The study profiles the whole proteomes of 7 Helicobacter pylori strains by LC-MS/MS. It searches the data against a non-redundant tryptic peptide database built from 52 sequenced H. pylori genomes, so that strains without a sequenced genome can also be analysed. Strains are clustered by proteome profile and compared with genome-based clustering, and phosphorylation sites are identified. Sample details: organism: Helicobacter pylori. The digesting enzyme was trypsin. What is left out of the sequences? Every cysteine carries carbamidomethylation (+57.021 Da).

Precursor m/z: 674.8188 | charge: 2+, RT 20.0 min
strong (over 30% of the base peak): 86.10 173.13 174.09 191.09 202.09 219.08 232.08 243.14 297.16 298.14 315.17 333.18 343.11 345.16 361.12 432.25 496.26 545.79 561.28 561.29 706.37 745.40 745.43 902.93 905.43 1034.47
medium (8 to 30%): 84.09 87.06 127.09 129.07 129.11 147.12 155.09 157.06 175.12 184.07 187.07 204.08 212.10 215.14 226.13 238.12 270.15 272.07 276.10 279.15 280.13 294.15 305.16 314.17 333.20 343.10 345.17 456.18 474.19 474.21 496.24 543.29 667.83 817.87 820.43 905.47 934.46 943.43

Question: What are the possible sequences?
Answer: NSLECAIEVGEK [secure]

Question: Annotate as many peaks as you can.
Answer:
  147.12 y1
  333.18 y3
  432.25 y4
  561.29 y5
  745.40 y7
  905.43 y8
  1034.47 y9
  202.09 b2
  315.17 b3
  543.29 y5-H2O
  184.07 b2-H2O
  297.16 b3-H2O
  298.14 b3-NH3
  174.09 a2
  314.17 internal AIE
  343.11 internal ECA-H2O
  345.16 internal CAI
  361.12 internal ECA
  474.21 internal LECA

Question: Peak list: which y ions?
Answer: y1, y3, y4, y5, y7, y8 and y9.

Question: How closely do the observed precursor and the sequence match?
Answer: Calculated m/z: 674.8243; error: -8.1 ppm.

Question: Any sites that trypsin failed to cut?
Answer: No site was missed.